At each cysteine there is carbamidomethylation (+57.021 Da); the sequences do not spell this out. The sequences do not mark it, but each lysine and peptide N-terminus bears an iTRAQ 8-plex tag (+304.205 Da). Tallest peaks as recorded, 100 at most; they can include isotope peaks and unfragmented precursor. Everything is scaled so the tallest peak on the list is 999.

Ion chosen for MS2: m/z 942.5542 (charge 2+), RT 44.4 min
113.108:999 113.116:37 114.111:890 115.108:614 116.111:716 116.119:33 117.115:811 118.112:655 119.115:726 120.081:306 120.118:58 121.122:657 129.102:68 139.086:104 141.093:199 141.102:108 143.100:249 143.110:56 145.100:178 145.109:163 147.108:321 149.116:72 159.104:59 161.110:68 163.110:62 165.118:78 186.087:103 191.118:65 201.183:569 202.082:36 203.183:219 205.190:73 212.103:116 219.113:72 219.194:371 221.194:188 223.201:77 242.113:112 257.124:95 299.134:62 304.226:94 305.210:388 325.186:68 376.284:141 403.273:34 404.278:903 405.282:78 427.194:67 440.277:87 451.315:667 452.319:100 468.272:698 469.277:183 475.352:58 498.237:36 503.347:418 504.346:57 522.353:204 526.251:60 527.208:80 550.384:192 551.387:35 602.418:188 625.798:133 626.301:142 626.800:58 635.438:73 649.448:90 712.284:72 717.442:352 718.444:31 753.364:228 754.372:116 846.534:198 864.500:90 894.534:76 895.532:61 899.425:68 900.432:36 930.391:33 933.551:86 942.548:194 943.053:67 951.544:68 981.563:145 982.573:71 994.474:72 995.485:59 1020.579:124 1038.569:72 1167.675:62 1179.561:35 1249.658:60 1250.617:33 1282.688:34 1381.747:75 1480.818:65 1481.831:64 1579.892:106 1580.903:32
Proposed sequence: VVVDFSSPNIAK
Est. probability: 0.99
Modifications: only the fixed ones
Error: -2.1 ppm
Intensity explained: 60%
Bonds covered: 10 of 11
Source protein: arginine--tRNA ligase (PCOR1329_LOCUS47273, A0ABN9UCA8)
Protein positions: 122-133
Measured neutral mass: 1883.094 Da
Order taken from the database: P8-N9
Peak assignments:
113.108 tag reporter
113.116 tag reporter
114.111 tag reporter
115.108 tag reporter
116.111 tag reporter
116.119 tag reporter
117.115 tag reporter
118.112 tag reporter
119.115 tag reporter
120.118 tag reporter
121.122 tag reporter
299.134 int SPN
305.210 cleaved tag
325.186 int PNI
376.284 a1
404.278 b1
405.282 b1 iso1
451.315 y1
452.319 y1 iso1
475.352 a2
503.347 b2
504.346 y2-H2O
522.353 y2
602.418 b3
635.438 y3
717.442 b4
718.444 b4 iso1
846.534 y5
864.500 b5
933.551 y6
942.548 p++
943.053 p++ iso1
951.544 b6
1020.579 y7
1038.569 b7
1167.675 y8
1249.658 b9
1282.688 y9
1381.747 y10
1480.818 y11
1481.831 y11 iso1

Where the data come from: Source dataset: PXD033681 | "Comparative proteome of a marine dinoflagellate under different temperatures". The sample material stems from Prorocentrum donghaiense. Sample conditions: material: cells; medium: K medium in filtered seawater (30 psu); itraq mix: 19, 22, 25 and 28 °C, two biological replicates each. The peptides result from digestion with trypsin. MS/MS on Q Exactive, fragmentation by HCD.